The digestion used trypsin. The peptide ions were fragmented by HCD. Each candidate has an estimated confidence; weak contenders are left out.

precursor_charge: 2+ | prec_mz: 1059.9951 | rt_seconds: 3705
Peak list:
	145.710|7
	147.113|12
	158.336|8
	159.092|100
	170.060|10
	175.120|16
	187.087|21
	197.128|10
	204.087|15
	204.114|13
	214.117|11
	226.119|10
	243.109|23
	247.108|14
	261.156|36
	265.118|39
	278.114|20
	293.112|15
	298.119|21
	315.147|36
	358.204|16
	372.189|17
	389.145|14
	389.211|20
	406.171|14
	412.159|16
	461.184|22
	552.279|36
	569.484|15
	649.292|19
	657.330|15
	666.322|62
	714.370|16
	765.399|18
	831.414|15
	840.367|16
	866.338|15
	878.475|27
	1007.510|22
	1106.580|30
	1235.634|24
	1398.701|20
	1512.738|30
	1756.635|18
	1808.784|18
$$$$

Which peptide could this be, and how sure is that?
EYWQNYEVELVNYQNK - 99%

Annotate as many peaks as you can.
| m/z | ion |
|---|---|
| 159.092 | imm(W) |
| 666.322 | y5 |
| 265.118 | a2 |
| 261.156 | y2 |
| 315.147 | int WQ |
| 552.279 | y4 |
| 1512.738 | y12 |
| 1106.580 | y9 |
| 878.475 | y7 |
| 1235.634 | y10 |
| 243.109 | int QN |
| 461.184 | b3-H2O |
| 1007.510 | y8 |
| 1398.701 | y11 |
| 389.211 | y3 |
| 278.114 | int NY |
| 649.292 | y5-NH3 |
| 765.399 | y6 |
| 372.189 | y3-NH3 |
| 866.338 | b6-H2O |
| 293.112 | b2 |
| 406.171 | int QNY |
| 147.113 | y1 |
| 214.117 | int VN |

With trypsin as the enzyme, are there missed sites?
There are none.

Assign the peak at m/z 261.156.
The annotation at m/z 261.156 is y2, which stands for the last 2 residues (NK), charge 1+.